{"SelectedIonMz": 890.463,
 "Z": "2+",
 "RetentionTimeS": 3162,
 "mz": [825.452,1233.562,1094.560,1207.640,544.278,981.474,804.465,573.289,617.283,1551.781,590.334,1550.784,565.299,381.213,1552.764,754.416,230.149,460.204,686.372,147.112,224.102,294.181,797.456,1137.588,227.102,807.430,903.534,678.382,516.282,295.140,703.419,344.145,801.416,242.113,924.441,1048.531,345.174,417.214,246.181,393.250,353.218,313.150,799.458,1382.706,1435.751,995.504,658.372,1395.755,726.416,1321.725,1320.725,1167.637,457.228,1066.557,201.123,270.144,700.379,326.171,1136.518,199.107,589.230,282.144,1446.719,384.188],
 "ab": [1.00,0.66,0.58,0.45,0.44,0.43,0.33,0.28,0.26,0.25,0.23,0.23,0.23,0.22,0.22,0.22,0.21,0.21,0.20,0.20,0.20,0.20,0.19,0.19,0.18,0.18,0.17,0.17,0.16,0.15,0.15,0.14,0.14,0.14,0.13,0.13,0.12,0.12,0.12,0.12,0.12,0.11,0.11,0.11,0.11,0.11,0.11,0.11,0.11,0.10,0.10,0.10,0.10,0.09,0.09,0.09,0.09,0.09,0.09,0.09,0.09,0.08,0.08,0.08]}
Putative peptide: TKDDIIIC(+71.04)EIGDVFK (confidence 0.90)
Mods: propionamide on C8
Calculated monoisotopic mass: 1778.9124 Da
Share of listed intensity explained: 38%
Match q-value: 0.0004
From protein: Sorting and assembly machinery component 50 homolog (SAMM50, Q9Y512)
Taxon: Homo sapiens
Stretches of unproven order: T1-K2, G11-D12
Ion assignments: {"1094.56": "y9", "1207.64": "y10", "981.47": "y8", "573.29": "b5", "1551.78": "y13 13C", "1550.78": "y13", "565.30": "y5", "230.15": "b2", "460.20": "b4", "686.37": "b6", "147.11": "y1", "294.18": "y2", "807.43": "y7", "678.38": "y6", "344.15": "int. DDI", "345.17": "b3", "393.25": "y3", "799.46": "b7", "1435.75": "y12", "1321.73": "y11 13C", "1320.73": "y11", "457.23": "int. DDII"}

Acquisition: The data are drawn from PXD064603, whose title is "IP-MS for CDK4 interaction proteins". The biological source of the sample is Homo sapiens. Flag immunoprecipitation-mass spectrometry was used to find proteins that interact with CDK4, seeking deubiquitinases that control CDK4 stability. HEK-293T cells were transfected with Flag-tagged CDK4 or an empty Flag vector and the anti-Flag pull-downs were compared. Experimental condition: strain: HEK-293T; material: cells; genotype: Flag-CDK4 overexpression; treatment: anti-Flag immunoprecipitation; time: 48 h after transfection; extract: Flag M2-agarose pull-down, SDS-PAGE. Enzyme: trypsin. The measurements used Orbitrap Fusion Lumos as the mass spectrometer and HCD for fragmentation.